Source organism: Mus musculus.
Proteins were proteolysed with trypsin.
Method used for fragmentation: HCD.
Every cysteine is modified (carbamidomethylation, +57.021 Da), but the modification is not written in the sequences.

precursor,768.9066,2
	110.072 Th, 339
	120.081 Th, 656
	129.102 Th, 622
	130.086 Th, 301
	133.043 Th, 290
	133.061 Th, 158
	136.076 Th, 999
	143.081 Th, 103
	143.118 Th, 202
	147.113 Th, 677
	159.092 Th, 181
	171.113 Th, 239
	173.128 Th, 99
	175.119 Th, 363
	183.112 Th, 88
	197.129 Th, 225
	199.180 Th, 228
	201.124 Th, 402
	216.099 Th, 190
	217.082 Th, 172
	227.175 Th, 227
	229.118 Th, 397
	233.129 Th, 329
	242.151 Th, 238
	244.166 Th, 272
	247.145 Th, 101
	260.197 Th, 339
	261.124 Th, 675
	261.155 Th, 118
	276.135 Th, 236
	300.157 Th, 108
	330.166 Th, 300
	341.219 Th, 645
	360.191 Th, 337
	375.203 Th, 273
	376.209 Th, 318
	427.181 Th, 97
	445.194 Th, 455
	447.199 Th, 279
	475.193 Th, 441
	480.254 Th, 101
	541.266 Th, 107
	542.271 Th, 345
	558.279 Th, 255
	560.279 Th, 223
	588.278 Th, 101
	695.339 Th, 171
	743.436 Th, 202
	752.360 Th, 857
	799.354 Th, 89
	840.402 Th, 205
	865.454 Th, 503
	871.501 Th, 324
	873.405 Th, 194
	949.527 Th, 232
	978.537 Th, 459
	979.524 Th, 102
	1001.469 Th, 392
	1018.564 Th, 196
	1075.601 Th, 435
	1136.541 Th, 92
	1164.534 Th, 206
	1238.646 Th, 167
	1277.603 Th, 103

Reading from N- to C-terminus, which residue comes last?
Lysine (K)

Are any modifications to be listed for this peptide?
Yes, it is modified: cyclisation to pyroglutamate on the N-terminus.

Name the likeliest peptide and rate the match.
[-17.0265]-QPEHLGLDQYIIK, good

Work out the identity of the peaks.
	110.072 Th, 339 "immonium H"
	120.081 Th, 656 "unassigned"
	129.102 Th, 622 "y1-H2O"
	130.086 Th, 301 "y1-NH3"
	133.043 Th, 290 "unassigned"
	133.061 Th, 158 "unassigned"
	136.076 Th, 999 "immonium Y"
	143.081 Th, 103 "unassigned"
	143.118 Th, 202 "unassigned"
	147.113 Th, 677 "y1"
	159.092 Th, 181 "unassigned"
	171.113 Th, 239 "unassigned"
	173.128 Th, 99 "unassigned"
	175.119 Th, 363 "unassigned"
	183.112 Th, 88 "unassigned"
	197.129 Th, 225 "unassigned"
	199.180 Th, 228 "unassigned"
	201.124 Th, 402 "unassigned"
	216.099 Th, 190 "unassigned"
	217.082 Th, 172 "unassigned"
	227.175 Th, 227 "unassigned"
	229.118 Th, 397 "unassigned"
	233.129 Th, 329 "unassigned"
	242.151 Th, 238 "unassigned"
	244.166 Th, 272 "unassigned"
	247.145 Th, 101 "unassigned"
	260.197 Th, 339 "y2"
	261.124 Th, 675 "unassigned"
	261.155 Th, 118 "unassigned"
	276.135 Th, 236 "unassigned"
	300.157 Th, 108 "unassigned"
	330.166 Th, 300 "unassigned"
	341.219 Th, 645 "unassigned"
	360.191 Th, 337 "unassigned"
	375.203 Th, 273 "unassigned"
	376.209 Th, 318 "unassigned"
	427.181 Th, 97 "unassigned"
	445.194 Th, 455 "unassigned"
	447.199 Th, 279 "a4"
	475.193 Th, 441 "b4"
	480.254 Th, 101 "unassigned"
	541.266 Th, 107 "unassigned"
	542.271 Th, 345 "unassigned"
	558.279 Th, 255 "unassigned"
	560.279 Th, 223 "a5"
	588.278 Th, 101 "b5"
	695.339 Th, 171 "unassigned"
	743.436 Th, 202 "unassigned"
	752.360 Th, 857 "unassigned"
	799.354 Th, 89 "unassigned"
	840.402 Th, 205 "unassigned"
	865.454 Th, 503 "unassigned"
	871.501 Th, 324 "unassigned"
	873.405 Th, 194 "b8"
	949.527 Th, 232 "y8"
	978.537 Th, 459 "unassigned"
	979.524 Th, 102 "unassigned"
	1001.469 Th, 392 "b9"
	1018.564 Th, 196 "unassigned"
	1075.601 Th, 435 "unassigned"
	1136.541 Th, 92 "a10"
	1164.534 Th, 206 "b10"
	1238.646 Th, 167 "unassigned"
	1277.603 Th, 103 "unassigned"
Likely co-fragmented peptide: LDTDILLGSTCSLK/2 at m/z 768.40, with b2 (229.118) | b3 (330.166) | b4 (445.194) | b5 (558.279) | y6 (695.339) | y7 (752.360)